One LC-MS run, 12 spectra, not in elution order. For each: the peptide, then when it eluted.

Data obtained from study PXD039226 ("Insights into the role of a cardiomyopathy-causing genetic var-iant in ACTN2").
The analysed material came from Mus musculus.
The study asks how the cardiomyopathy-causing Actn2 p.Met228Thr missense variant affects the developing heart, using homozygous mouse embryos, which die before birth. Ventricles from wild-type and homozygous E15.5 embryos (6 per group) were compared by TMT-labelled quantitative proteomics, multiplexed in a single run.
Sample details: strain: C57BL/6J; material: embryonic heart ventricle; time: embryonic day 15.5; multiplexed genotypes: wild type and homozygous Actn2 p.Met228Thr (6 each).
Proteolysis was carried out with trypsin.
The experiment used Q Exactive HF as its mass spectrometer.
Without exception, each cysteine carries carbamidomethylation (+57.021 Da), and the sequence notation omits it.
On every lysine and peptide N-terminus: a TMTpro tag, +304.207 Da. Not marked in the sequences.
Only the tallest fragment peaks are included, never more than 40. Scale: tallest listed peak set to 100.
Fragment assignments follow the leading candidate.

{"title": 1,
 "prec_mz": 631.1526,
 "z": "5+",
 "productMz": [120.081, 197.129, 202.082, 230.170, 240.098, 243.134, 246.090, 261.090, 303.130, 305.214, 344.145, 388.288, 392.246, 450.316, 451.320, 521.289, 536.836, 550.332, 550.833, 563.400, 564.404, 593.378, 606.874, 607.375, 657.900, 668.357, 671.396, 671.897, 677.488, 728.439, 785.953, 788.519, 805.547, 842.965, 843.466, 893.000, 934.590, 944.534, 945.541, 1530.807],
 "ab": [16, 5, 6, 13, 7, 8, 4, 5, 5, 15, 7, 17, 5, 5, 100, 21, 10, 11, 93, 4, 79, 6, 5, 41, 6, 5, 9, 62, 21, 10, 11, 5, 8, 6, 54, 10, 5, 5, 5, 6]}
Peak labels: immonium F at 120.081, int. SN at 202.082, int. LE at 243.134, int. NM at 246.090, int. ME at 261.090, int. TSN at 303.130, cleaved tag at 305.214, int. LDD at 344.145, b1 at 392.246, y1 at 451.320, b2 at 521.289, b4(2+) at 550.833, y2 at 564.404, b5(2+) at 607.375, b3 at 668.357, b6(2+) at 671.897, y3 at 677.488, b7(2+) at 728.439, b8(2+) at 785.953, y4-NH3 at 788.519, y4 at 805.547, b9(2+) at 843.466, b10(2+) at 893.000, y5 at 934.590
Best candidate: SEFKLELDDVTSNMEQIIK, very high, 99%
Eluted at 35.3 min

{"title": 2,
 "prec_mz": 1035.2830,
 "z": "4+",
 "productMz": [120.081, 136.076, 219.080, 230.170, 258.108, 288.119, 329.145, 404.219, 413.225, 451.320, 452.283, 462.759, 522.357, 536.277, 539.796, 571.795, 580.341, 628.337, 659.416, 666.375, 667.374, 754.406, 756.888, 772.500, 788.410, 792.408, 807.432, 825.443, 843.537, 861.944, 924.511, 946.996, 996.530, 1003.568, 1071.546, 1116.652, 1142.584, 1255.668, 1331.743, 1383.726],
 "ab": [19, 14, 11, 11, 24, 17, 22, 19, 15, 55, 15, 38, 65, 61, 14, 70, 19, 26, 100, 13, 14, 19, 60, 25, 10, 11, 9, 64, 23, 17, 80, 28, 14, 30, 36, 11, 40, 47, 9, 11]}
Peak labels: immonium F at 120.081, immonium Y at 136.076, int. M(ox)A at 219.080, int. QE at 258.108, int. EAS at 288.119, int. QEA at 329.145, y1 at 451.320, b1 at 452.283, y2 at 522.357, b2 at 580.341, y3 at 659.416, y9(2+) at 666.375, b3 at 667.374, b4 at 754.406, y4 at 772.500, y11(2+) at 788.410, b5-H2O at 807.432, b5 at 825.443, y5 at 843.537, y12(2+) at 861.944, b6 at 924.511, y14(2+) at 946.996, y15(2+) at 996.530, y6 at 1003.568, b7 at 1071.546, y7 at 1116.652, b8 at 1142.584, b9 at 1255.668, y9 at 1331.743, b10 at 1383.726
Best candidate: FQSSAVM(ox)ALQEASEAYLVGLFEDTNLCAIHAK, very high, 99%
Eluted at 38.2 min

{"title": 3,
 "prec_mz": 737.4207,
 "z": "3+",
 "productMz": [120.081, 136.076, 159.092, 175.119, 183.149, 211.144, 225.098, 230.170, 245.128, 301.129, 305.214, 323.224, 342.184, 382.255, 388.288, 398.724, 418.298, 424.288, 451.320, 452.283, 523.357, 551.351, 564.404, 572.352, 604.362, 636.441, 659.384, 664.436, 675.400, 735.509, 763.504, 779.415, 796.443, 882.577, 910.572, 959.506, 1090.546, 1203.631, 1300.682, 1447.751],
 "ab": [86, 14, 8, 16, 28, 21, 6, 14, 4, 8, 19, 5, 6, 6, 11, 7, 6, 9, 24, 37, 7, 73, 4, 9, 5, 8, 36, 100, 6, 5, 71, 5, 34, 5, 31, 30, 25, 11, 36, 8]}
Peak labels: immonium F at 120.081, immonium Y at 136.076, y1 at 175.119, int. PL-CO at 183.149, int. PL at 211.144, int. HS at 225.098, int. FP at 245.128, int. YH at 301.129, cleaved tag at 305.214, int. PLM at 342.184, y7(2+) at 398.724, a1 at 424.288, b1 at 452.283, a2 at 523.357, b2 at 551.351, y5 at 572.352, a3 at 636.441, y6 at 659.384, b3 at 664.436, a4 at 735.509, b4 at 763.504, y7-NH3 at 779.415, y7 at 796.443, a5 at 882.577, b5 at 910.572, y8 at 959.506, y9 at 1090.546, y10 at 1203.631, y11 at 1300.682, y12 at 1447.751
Best candidate: FVLVFPLMYHSLNGIR, very high, 99%
Eluted at 35.9 min

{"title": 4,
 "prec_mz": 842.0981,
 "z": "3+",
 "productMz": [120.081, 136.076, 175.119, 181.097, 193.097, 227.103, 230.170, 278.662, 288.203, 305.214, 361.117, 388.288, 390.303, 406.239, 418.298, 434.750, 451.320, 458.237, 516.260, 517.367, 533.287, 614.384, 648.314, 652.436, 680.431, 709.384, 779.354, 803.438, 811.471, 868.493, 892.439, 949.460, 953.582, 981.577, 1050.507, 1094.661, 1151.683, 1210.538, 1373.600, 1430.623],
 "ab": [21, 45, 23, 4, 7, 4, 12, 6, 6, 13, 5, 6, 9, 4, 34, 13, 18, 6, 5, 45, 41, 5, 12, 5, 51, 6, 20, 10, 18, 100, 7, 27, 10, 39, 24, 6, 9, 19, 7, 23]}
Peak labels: immonium Y at 136.076, y1 at 175.119, y2 at 288.203, cleaved tag at 305.214, int. MDN at 361.117, a1 at 390.303, b1 at 418.298, y4-NH3 at 516.260, b2 at 517.367, y4 at 533.287, y5 at 648.314, a3 at 652.436, b3 at 680.431, y6 at 779.354, b4 at 811.471, b5 at 868.493, y7 at 892.439, y8 at 949.460, a6 at 953.582, b6 at 981.577, y9 at 1050.507, b7 at 1094.661, b8 at 1151.683, y10 at 1210.538, y11 at 1373.600, y12 at 1430.623
Best candidate: LVYMGLLGYCTGLMDNMLR, very high, 99%
Eluted at 37.5 min

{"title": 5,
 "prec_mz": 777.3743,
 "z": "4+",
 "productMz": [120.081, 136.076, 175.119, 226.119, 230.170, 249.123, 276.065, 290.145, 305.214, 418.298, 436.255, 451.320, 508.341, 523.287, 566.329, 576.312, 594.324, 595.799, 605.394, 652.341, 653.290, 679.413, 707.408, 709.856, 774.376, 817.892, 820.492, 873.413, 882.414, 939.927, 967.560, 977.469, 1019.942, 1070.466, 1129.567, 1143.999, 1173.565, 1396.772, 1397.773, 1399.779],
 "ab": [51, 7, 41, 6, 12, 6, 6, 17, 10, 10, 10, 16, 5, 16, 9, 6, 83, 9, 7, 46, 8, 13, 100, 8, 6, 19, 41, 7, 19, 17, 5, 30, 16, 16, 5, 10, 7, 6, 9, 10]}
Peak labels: immonium F at 120.081, y1 at 175.119, int. PQ at 226.119, int. FT at 249.123, int. CD at 276.065, y2 at 290.145, cleaved tag at 305.214, b1 at 436.255, b2 at 523.287, a3 at 566.329, b3-H2O at 576.312, b3 at 594.324, y10(2+) at 595.799, y11(2+) at 652.341, y5 at 653.290, a4 at 679.413, b4 at 707.408, y12(2+) at 709.856, y13(2+) at 774.376, y14(2+) at 817.892, b5 at 820.492, y15-H2O(2+) at 873.413, y15(2+) at 882.414, y16(2+) at 939.927, b6 at 967.560, y8 at 977.469, y17(2+) at 1019.942, y18(2+) at 1070.466, y19(2+) at 1143.999, y10-NH3 at 1173.565
Best candidate: MSAIIFTCDESEDIGRPQVFSEDR, very high, 99%
Eluted at 30.6 min

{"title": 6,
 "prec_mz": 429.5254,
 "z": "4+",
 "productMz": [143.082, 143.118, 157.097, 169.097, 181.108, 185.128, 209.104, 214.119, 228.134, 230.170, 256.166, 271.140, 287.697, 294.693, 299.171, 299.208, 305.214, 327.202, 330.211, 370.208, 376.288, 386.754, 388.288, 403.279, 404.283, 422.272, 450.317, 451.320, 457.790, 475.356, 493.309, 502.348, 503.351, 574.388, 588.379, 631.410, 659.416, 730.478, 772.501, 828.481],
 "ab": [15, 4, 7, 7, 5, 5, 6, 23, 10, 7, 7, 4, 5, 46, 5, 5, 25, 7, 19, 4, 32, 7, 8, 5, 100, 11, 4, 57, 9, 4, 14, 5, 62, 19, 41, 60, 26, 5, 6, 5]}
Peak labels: int. AA at 143.082, int. GV at 157.097, int. AH-CO at 181.108, int. AL at 185.128, int. AH at 209.104, int. AAA at 214.119, int. VAG at 228.134, int. AAL at 256.166, y2(2+) at 294.693, int. AGVA at 299.171, cleaved tag at 305.214, int. VAGV at 327.202, y3(2+) at 330.211, a1 at 376.288, y4(2+) at 386.754, b1 at 404.283, y5(2+) at 422.272, y1 at 451.320, y6(2+) at 457.790, a2 at 475.356, y7(2+) at 493.309, b2 at 503.351, b3 at 574.388, y2 at 588.379, b4 at 631.410, y3 at 659.416, b5 at 730.478, y4 at 772.501
Best candidate: VVAGVAAALAHK, very high, 99%
Eluted at 27.3 min

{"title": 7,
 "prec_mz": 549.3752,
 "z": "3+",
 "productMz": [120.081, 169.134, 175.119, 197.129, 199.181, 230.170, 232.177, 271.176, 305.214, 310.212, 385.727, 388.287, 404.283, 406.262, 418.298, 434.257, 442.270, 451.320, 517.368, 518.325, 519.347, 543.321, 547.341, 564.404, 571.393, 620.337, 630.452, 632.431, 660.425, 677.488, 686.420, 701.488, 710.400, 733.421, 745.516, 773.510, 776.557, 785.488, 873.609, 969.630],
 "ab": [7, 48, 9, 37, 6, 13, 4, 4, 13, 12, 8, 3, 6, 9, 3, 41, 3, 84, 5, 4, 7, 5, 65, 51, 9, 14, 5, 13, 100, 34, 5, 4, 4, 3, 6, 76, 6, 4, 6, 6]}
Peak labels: int. PV-CO at 169.134, int. PV at 197.129, cleaved tag at 305.214, int. LPV at 310.212, a1 at 406.262, b1 at 434.257, y1 at 451.320, a2 at 519.347, b2 at 547.341, y2 at 564.404, a3 at 632.431, b3 at 660.425, y3 at 677.488, a4 at 745.516, b4 at 773.510, y4 at 776.557, y5 at 873.609, b6 at 969.630
Best candidate: ELLLPVLIK, very high, 99%
Eluted at 34.9 min

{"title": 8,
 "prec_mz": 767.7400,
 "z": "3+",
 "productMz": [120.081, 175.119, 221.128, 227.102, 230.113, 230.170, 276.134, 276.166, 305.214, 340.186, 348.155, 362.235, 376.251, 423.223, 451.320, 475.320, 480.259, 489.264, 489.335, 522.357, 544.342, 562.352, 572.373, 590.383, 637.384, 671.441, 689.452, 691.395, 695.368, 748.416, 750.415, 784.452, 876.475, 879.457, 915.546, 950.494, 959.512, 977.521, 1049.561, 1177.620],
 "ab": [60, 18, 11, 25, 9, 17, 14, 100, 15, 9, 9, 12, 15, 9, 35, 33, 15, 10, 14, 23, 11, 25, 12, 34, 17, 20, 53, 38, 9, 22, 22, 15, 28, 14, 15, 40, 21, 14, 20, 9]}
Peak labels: immonium F at 120.081, y1 at 175.119, int. QT at 230.113, int. FQ at 276.134, y2 at 276.166, cleaved tag at 305.214, int. AEF at 348.155, b1 at 362.235, b2 at 475.320, b3-H2O at 544.342, b3 at 562.352, b4 at 691.395, b5 at 748.416, y6 at 750.415, b6 at 876.475, y7 at 879.457, y8 at 950.494, b7-H2O at 959.512, b7 at 977.521, y9 at 1049.561, y10 at 1177.620
Best candidate: GLSEGQTFQVAEFIVDTR, very high, 99%
Probable second peptide in the scan: ALTVPELTQQMFDAK [z=3] - y1 at 451.320, b2 at 489.335, y2 at 522.357, b3 at 590.383, y3 at 637.384, b4 at 689.452, y4 at 784.452, b6 at 915.546
Eluted at 33.9 min

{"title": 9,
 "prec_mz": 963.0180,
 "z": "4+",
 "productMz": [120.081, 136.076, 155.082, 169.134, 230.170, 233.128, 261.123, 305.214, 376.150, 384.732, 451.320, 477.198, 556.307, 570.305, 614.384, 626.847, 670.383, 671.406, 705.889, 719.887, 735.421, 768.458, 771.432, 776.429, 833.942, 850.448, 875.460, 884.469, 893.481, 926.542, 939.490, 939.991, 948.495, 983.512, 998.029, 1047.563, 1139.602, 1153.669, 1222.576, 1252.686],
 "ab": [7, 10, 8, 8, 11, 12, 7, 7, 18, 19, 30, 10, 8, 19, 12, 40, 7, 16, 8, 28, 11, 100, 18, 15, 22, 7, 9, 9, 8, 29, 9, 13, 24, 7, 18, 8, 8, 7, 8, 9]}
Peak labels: immonium Y at 136.076, int. PG at 155.082, int. PY-CO at 233.128, int. PY at 261.123, cleaved tag at 305.214, int. PYD at 376.150, y4(2+) at 384.732, y1 at 451.320, int. PYDT at 477.198, b8(2+) at 570.305, y2 at 614.384, b9(2+) at 626.847, b3 at 670.383, y3 at 671.406, b10(2+) at 719.887, y4 at 768.458, b4 at 771.432, b11(2+) at 776.429, b12(2+) at 833.942, b13-H2O(2+) at 875.460, b13(2+) at 884.469, b14-H2O(2+) at 939.490, b14-H2O(2+) M+1 at 939.991, b14(2+) at 948.495, b6 at 983.512, b15(2+) at 998.029, b16(2+) at 1047.563, b8 at 1139.602, b9 at 1252.686
Best candidate: VEHTPDGVLWLDTQVVLAMPYDTPVPGYK, very high, 99%
Eluted at 36.2 min

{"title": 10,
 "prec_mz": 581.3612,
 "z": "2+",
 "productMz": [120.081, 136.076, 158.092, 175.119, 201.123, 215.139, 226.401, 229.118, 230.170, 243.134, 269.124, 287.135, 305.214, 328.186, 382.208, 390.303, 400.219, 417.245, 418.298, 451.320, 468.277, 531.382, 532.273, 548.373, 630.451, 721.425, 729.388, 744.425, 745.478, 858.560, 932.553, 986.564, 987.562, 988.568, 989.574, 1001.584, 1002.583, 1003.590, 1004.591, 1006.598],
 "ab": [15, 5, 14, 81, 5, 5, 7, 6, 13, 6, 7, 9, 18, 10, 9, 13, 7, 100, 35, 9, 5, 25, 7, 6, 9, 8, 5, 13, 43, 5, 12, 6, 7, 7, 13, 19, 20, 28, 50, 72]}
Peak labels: y1-NH3 at 158.092, y1 at 175.119, int. DL-CO at 201.123, int. LE-CO at 215.139, int. DL at 229.118, int. LE at 243.134, y2-NH3 at 287.135, cleaved tag at 305.214, int. LVD at 328.186, a1 at 390.303, y3-NH3 at 400.219, y3 at 417.245, b1 at 418.298, b2 at 531.382, y4 at 532.273, b3 at 630.451, y6 at 744.425, b4 at 745.478, b5 at 858.560
Best candidate: ILVDLER, very high, 99%
Eluted at 27.5 min

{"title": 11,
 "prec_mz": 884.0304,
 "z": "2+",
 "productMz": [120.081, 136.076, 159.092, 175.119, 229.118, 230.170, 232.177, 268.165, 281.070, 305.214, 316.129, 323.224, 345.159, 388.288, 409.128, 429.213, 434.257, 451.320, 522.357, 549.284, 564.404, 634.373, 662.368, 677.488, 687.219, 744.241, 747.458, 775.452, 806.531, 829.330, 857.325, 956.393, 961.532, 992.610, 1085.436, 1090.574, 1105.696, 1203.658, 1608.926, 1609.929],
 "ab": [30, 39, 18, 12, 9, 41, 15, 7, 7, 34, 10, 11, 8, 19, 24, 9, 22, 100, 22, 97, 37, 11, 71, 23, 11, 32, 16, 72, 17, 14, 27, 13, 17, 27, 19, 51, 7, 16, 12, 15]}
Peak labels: immonium W at 159.092, int. DL at 229.118, cleaved tag at 305.214, int. WE at 316.129, int. IWE at 429.213, b1 at 434.257, y1 at 451.320, b2 at 549.284, y2 at 564.404, a3 at 634.373, b3 at 662.368, y3 at 677.488, a4 at 747.458, b4 at 775.452, y4 at 806.531, b5 at 961.532, y5 at 992.610, b6 at 1090.574, y6 at 1105.696, b7 at 1203.658
Best candidate: EDLIWEILK, very high, 99%
Eluted at 36.4 min

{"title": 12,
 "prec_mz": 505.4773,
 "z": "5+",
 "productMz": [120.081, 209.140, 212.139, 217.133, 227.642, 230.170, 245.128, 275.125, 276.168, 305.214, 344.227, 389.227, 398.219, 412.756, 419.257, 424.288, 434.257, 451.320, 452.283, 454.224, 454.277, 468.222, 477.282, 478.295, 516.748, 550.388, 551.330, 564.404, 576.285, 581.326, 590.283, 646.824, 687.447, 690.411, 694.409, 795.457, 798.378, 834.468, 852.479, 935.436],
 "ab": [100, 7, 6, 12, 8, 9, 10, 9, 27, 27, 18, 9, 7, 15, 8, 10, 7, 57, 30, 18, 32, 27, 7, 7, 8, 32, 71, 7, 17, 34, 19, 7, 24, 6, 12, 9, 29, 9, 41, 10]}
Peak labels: immonium F at 120.081, int. PF-CO at 217.133, int. PF at 245.128, int. HH at 275.125, cleaved tag at 305.214, y3(2+) at 344.227, int. FIH at 398.219, y4(2+) at 412.756, a1 at 424.288, y1 at 451.320, b1 at 452.283, b5(2+) at 468.222, b6(2+) at 516.748, y2 at 550.388, b7(2+) at 590.283, b8(2+) at 646.824, y3 at 687.447, b4 at 798.378, b5 at 935.436
Best candidate: FCADHPFLFFIHHVK, very high, 99%
Eluted at 28.4 min